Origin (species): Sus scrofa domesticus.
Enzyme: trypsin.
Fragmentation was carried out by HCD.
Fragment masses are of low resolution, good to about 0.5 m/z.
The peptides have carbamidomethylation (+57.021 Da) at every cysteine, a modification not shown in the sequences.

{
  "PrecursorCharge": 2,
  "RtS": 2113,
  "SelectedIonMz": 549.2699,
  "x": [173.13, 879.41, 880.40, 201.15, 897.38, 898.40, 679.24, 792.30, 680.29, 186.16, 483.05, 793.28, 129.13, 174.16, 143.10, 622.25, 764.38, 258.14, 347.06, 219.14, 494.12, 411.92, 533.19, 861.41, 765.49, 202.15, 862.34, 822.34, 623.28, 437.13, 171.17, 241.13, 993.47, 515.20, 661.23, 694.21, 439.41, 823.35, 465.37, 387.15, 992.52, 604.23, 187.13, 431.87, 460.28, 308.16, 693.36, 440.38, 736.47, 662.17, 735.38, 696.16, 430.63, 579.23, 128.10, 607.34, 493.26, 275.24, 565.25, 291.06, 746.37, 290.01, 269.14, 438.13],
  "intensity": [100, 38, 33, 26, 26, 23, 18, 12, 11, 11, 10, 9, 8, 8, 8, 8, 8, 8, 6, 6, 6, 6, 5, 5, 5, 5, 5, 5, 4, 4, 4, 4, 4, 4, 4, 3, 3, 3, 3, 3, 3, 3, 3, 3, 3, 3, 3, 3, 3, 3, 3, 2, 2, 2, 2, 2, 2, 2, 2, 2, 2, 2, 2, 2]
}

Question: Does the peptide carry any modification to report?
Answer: No, none.

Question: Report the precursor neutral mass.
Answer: 1096.525 Da, which is the difference m/z − 1.00728 multiplied by 2.

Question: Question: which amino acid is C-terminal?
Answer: Serine, S.

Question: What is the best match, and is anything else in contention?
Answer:
- SLGKFCEGLS (0.99)

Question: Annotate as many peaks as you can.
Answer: 219.14 -> y(2) +LS | 565.25 -> y(5) +CEG | 897.38 -> y(8) +GKF | 201.15 -> b(2) +SL | 693.36 -> b(6) | 879.41 -> b(8) +EG | 387.15 -> y(4)-H2O | 694.21 -> y(6)-H2O | 993.47 -> y(9)-NH3 | 515.20 -> b(5)-H2O | 861.41 -> b(8)-H2O | 173.13 -> a(2)

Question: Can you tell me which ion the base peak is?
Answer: m/z 173.13 represents a(2), namely the first 2 residues (SL), charge 1+, minus CO.

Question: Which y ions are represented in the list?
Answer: y2, y5 and y8.

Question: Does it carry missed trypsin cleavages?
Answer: 1, on the C-terminal side of K4.

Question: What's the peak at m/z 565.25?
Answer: At m/z 565.25 the ion is y(5), which denotes the last 5 residues (CEGLS), charge 1+.